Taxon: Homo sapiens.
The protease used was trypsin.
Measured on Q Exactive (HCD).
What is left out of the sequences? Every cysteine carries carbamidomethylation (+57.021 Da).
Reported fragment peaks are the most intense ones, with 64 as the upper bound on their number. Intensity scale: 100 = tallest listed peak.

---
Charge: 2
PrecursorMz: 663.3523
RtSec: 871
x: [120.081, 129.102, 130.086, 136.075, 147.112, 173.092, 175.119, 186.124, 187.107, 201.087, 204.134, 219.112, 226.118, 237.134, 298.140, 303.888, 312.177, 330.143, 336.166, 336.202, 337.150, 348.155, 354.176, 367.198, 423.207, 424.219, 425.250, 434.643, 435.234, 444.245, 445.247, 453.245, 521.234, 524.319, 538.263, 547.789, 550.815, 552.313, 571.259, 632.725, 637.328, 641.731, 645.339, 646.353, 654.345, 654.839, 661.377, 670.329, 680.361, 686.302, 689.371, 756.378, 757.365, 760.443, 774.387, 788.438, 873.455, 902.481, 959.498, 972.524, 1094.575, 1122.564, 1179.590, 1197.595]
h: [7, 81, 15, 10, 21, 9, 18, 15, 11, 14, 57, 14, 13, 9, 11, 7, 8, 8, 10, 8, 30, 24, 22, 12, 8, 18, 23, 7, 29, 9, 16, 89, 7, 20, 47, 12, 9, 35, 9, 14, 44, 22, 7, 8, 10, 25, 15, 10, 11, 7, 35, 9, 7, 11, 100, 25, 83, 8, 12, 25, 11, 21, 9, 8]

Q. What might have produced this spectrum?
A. (-17.03)-QNKVVHVNGYGK
Probability correct: 99%

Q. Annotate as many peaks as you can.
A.
129.102	y1-H2O
130.086	y1-NH3
136.075	imm(Y)
147.112	y1
186.124	y2-H2O
187.107	y2-NH3
204.134	y2
237.134	int. VH
336.166	b3-H2O
336.202	int. VVH
337.150	b3-NH3
354.176	b3
367.198	y3
424.219	y4
425.250	a4
435.234	b4-H2O
453.245	b4
521.234	y5-NH3
524.319	a5
538.263	y5
550.815	y10^2+
552.313	b5
637.328	y6
654.345	prec-H2O^2+
654.839	prec-NH3^2+
661.377	a6
689.371	b6
757.365	y7-NH3
760.443	a7
774.387	y7
788.438	b7
873.455	y8
902.481	b8
959.498	b9
972.524	y9
1094.575	a10
1122.564	b10
1179.590	b11

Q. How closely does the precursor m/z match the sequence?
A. Error +1.0 ppm vs. calculated m/z 663.3517.

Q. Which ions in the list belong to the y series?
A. y1, y2, y3, y4, y5, y6, y7, y8, y9 and y10.

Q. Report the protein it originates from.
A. Dihydrolipoyl dehydrogenase, mitochondrial (DLD, P09622), residues 144 to 155.